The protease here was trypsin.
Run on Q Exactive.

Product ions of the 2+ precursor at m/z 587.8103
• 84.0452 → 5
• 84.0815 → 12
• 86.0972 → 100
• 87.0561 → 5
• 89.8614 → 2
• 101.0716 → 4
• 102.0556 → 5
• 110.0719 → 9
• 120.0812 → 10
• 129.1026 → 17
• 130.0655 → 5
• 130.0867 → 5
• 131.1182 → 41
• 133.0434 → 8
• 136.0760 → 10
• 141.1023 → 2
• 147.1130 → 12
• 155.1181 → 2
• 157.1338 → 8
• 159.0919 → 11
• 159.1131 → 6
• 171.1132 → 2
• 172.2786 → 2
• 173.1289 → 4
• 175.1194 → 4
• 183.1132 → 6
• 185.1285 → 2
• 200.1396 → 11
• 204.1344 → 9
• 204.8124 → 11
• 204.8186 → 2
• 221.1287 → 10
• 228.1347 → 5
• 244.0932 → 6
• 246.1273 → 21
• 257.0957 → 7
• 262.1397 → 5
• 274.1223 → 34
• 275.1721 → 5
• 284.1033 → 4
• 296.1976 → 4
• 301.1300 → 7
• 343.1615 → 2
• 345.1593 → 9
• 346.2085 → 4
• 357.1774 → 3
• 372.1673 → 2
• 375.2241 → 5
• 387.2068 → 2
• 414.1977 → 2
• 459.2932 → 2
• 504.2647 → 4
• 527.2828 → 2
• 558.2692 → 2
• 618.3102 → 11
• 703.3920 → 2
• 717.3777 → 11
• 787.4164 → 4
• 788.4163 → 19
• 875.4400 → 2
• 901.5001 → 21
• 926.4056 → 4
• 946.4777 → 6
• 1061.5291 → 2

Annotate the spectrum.
y(1) +K 147.1130 | y(2) +D 262.1397 | y(4) +LE 504.2647 | y(5) +N 618.3102 | y(6) +V 717.3777 | y(7) +A 788.4163 | y(8) +I 901.5001 | y(9) +C(+57.02) 1061.5291 | b(2) +IC(+57.02) 274.1223 | b(3) +I 387.2068 | y(1)-H2O 129.1026 | y(1)-NH3 130.0867 | a(2) 246.1273 | internal IA-CO 157.1338 | internal AV 171.1132 | internal IA 185.1285 | internal NL-CO 200.1396 | internal NL 228.1347 | internal C(+57.02)IA 345.1593 | internal NLE 357.1774 | E-H2O immonium 84.0452 | K-NH3 immonium 84.0815 | L/I immonium 86.0972 | N immonium 87.0561 | E immonium 102.0556 | C(cam) immonium 133.0434

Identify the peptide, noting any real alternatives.
IC(+57.02)IAVNLEDK (prob. 0.98)